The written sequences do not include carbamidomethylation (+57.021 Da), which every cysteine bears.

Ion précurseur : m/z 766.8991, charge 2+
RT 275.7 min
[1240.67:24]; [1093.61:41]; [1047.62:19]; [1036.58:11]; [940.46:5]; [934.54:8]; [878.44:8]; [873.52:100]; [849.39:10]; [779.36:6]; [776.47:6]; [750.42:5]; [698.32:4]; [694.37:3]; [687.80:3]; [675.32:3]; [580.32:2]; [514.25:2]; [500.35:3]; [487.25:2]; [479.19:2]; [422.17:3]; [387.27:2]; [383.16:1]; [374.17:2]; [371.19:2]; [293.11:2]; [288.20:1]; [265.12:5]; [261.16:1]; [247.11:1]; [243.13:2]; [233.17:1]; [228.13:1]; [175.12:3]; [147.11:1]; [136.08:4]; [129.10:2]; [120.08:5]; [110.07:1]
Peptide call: EYFGYPFEILVR (secure, 98%)
Chemical formula: C76H105N15O19 | Explained intensity: 70% | Protein match: Ubiquitin carboxyl-terminal hydrolase family 2 protein (BN1205_083190, V4ZIR0) | Taxon: Toxoplasma gondii | Measured neutral mass: 1531.784 Da
Assignments: Imm-F 120.08 | Imm-Y 136.08 | y1 175.12 | int(EI) 243.13 | a2 265.12 | b2 293.11 | int(PFE) 374.17 | y3 387.27 | b3-H2O 422.17 | b4-H2O 479.19 | int(PFEI) 487.25 | y4 500.35 | y6 776.47 | y7 873.52 | y8 1036.58 | y9 1093.61 | y10 1240.67

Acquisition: The study covers Homo sapiens and Toxoplasma gondii RH. Recorded for this sample: strain: RH AP2XII-1 mAID / AP2XI-2 mAID; material: infected human foreskin fibroblast cells; genotype: AP2XII-1 and AP2XI-2 conditional double knockdown (auxin-inducible degron); treatment: indole-3-acetic acid (AP2 depletion); time: 48 h; medium: DMEM with 10% fetal bovine serum. The proteins underwent trypsin digestion. The instrument was Q Exactive HF.